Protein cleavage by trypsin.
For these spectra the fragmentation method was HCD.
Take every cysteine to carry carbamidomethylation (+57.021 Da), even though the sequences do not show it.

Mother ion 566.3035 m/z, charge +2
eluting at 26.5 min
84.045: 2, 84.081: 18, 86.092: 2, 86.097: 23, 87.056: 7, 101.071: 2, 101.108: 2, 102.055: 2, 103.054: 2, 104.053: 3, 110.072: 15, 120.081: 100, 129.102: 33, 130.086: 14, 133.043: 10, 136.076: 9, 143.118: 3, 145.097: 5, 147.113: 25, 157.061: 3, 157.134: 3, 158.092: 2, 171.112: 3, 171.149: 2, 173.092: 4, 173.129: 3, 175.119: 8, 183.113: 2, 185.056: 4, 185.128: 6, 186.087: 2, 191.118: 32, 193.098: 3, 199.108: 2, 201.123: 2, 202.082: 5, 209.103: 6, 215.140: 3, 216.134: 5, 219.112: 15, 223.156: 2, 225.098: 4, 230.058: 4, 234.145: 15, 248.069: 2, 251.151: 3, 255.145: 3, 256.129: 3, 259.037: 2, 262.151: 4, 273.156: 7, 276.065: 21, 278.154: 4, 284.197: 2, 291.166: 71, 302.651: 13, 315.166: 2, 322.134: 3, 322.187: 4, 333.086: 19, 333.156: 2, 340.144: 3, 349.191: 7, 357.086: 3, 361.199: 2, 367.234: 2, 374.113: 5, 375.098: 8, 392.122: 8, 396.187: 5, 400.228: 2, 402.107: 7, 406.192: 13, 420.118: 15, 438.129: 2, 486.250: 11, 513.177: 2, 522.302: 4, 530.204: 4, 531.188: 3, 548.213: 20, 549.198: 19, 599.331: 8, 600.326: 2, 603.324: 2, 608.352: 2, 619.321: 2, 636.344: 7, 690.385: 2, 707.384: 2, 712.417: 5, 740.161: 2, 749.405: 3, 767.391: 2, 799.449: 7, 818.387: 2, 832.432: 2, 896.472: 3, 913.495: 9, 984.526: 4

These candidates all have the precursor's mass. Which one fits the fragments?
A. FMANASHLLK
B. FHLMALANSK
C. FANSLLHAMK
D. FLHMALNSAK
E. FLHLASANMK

C
Count of matched b and y ions: 2 for A, 3 for B, 12 for C, 2 for D and 3 for E.

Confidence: 0.99
Interpreted peaks: 84.081 [imm K-NH3]; 86.097 [imm L/I]; 87.056 [imm N]; 101.108 [imm K]; 104.053 [imm M]; 110.072 [imm H]; 120.081 [imm F]; 129.102 [y1-H2O]; 130.086 [y1-NH3]; 147.113 [y1]; 191.118 [a2]; 219.112 [b2]; 278.154 [y2]; 315.166 [int(NSL)]; 322.187 [int(LHA)]; 333.156 [b3]; 340.144 [int(HAM)]; 349.191 [y3]; 400.228 [y7++]; 486.250 [y4]; 599.331 [y5]; 712.417 [y6]; 799.449 [y7]; 896.472 [y8-NH3]; 913.495 [y8]; 984.526 [y9]